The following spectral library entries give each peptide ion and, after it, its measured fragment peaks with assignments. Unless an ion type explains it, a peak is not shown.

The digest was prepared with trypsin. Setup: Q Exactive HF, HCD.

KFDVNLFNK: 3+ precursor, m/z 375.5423
	120.081/100 (F immonium)
	129.102/28 (y1-H2O)
	130.087/9 (y1-NH3)
	147.113/14 (y1)
	243.146/1 (y2-H2O)
	244.129/5 (y2-NH3)
	261.156/13 (y2)
	276.171/1 (b2)
	302.658/6 (b5^2)
	373.187/3 (b3-H2O)
	391.197/10 (b3)
	408.224/12 (y3)
	462.273/1 (a4)
	490.266/7 (b4)
	521.308/2 (y4)
	587.282/4 (b5-NH3)
	604.309/1 (b5)
Match probability: 0.99

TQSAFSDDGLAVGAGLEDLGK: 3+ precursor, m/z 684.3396
	101.072/20 (Q immonium)
	102.056/23 (E immonium)
	120.081/91 (F immonium)
	129.102/46 (y1-H2O)
	130.086/18 (y1-NH3)
	147.113/37 (y1)
	187.108/5 (y2-NH3)
	204.134/26 (y2)
	228.135/19 (int AVG)
	230.113/29 (b2)
	242.151/5 (int GLA)
	317.218/27 (y3)
	432.245/22 (y4)
	674.373/7 (y6)
	731.394/45 (y7)
	802.428/7 (y8)
	859.454/100 (y9)
	891.345/17 (b9-H2O)
	909.358/28 (b9)
	958.519/22 (y10)
	1004.430/7 (b10-H2O)
	1022.433/6 (b10)
	1029.566/8 (y11)
	1075.466/7 (b11-H2O)
Match probability: 0.99

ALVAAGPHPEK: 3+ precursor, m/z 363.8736
	110.072/17 (H immonium)
	115.087/28 (int AA-CO)
	129.103/25 (y1-H2O)
	130.087/21 (y1-NH3)
	143.082/13 (int AA)
	143.118/43 (int VA-CO)
	147.113/23 (y1)
	157.134/100 (a2)
	171.113/30 (int VA)
	185.129/28 (b2)
	200.103/2 (int AAG)
	207.124/3 (int PH-CO)
	226.119/2 (int AGP)
	227.102/2 (int PE)
	235.119/8 (int PH)
	242.150/3 (int VAA)
	258.147/2 (y2-H2O)
	292.141/8 (int GPH)
	373.208/25 (y3)
	492.258/3 (y4-H2O)
	510.267/2 (y4)
	607.323/3 (y5)
	664.341/16 (y6)
	735.378/26 (y7)
	806.415/18 (y8)
Match probability: 0.99

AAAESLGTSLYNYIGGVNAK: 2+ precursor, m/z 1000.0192
	115.087/18 (a2)
	129.102/24 (y1-H2O)
	136.076/71 (Y immonium)
	143.082/42 (b2)
	147.113/24 (y1)
	201.123/48 (y2-NH3)
	214.119/39 (b3)
	288.119/13 (int AES)
	332.194/25 (y3)
	545.304/100 (y6)
	658.390/20 (y7)
	683.334/10 (b8-H2O)
	935.491/15 (y9)
	1098.547/17 (y10)
	1298.672/17 (y12)
	1456.732/42 (y14)
Match probability: 0.90